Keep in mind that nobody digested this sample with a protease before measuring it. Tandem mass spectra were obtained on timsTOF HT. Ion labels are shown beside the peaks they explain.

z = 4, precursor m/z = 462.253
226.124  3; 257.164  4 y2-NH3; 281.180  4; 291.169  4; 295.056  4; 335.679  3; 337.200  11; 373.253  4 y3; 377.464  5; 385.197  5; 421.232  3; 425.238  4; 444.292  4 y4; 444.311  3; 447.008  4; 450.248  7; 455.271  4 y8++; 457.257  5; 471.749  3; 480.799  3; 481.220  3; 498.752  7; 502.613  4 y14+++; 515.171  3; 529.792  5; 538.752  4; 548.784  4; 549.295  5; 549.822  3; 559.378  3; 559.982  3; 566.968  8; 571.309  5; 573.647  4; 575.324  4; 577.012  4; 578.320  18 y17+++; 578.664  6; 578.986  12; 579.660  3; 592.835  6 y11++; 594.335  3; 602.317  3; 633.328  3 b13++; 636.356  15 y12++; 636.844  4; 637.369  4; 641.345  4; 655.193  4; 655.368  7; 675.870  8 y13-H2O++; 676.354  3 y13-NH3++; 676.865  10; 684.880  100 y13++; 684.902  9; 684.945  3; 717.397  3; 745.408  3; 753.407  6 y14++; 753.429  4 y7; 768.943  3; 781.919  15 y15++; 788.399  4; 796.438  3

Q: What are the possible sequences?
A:
* [Acetyl]-AGLGHPSAFGRATHAVVR, near certain, 99%

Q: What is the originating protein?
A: N(G),N(G)-dimethylarginine dimethylaminohydrolase 1 (Ddah1, Q9CWS0), residues 2 to 19.

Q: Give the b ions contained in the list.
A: b13.

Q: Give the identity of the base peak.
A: The peak at m/z 684.880 is assigned to y13++, which represents the last 13 residues (PSAFGRATHAVVR), charge 2+.

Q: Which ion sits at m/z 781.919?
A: The annotation at m/z 781.919 is y15++, which stands for the last 15 residues (GHPSAFGRATHAVVR), charge 2+.